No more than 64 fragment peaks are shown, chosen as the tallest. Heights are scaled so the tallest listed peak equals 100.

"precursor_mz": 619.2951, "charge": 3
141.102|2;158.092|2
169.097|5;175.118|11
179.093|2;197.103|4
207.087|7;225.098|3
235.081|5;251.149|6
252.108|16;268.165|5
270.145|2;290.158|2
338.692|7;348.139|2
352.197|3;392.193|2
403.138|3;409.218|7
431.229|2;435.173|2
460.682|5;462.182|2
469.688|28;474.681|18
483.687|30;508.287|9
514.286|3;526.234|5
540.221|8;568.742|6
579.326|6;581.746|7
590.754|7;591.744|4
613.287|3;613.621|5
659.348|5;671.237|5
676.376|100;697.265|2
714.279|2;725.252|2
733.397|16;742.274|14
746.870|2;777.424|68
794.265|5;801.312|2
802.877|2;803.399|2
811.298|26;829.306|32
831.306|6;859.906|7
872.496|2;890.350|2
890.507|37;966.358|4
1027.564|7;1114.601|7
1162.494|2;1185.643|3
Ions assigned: 175.118 = y1 | 409.218 = y3 | 508.287 = y4 | 579.326 = y5 | 676.376 = y6 | 338.692 = y6^2 | 777.424 = y7 | 890.507 = y8 | 1027.564 = y9 | 514.286 = y9^2 | 1114.601 = y10 | 1185.643 = y11 | 859.906 = y15^2 | 252.108 = b2 | 671.237 = b5 | 742.274 = b6 | 829.306 = b7 | 966.358 = b8 | 483.687 = b8^2 | 590.754 = b10^2 | 158.092 = y1-NH3 | 392.193 = y3-NH3 | 659.348 = y6-NH3 | 872.496 = y8-H2O | 235.081 = b2-NH3 | 348.139 = b3-H2O | 725.252 = b6-NH3 | 811.298 = b7-H2O | 474.681 = b8-H2O^2 | 1162.494 = b10-H2O | 581.746 = b10-H2O^2 | 714.279 = a6 | 801.312 = a7 | 613.287 = prec-H2O^3 | 613.621 = prec-NH3^3 | 141.102 = internal PA-CO | 169.097 = internal PA | 197.103 = internal SH-CO | 207.087 = internal SH-H2O | 225.098 = internal SH | 251.149 = internal HL | 268.165 = internal PAV | 270.145 = internal TPA | 352.197 = internal HLT | 403.138 = internal NNC(+71.04) | 431.229 = internal PAVY
Rank 1: HNNC(+71.04)MASHLTPAVYAR 99%
Theoretical neutral mass: 1854.8618 Da
Error: +0.9 ppm
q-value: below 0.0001
Protein: Creatine kinase U-type, mitochondrial (CKMT1A, P12532)
Residues: 59-74
Taxon: Homo sapiens
Observed mass: 1854.863 Da
Residues the ladder does not order: N3-M5, Y14-A15

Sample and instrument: Derived from Homo sapiens. Recorded for this sample: material: brain tissue, Brodmann area 39; extract: sarkosyl-insoluble fraction; clinical group: Pick's disease. Protein cleavage by trypsin. MS instrument: Q Exactive HF | fragmentation: HCD.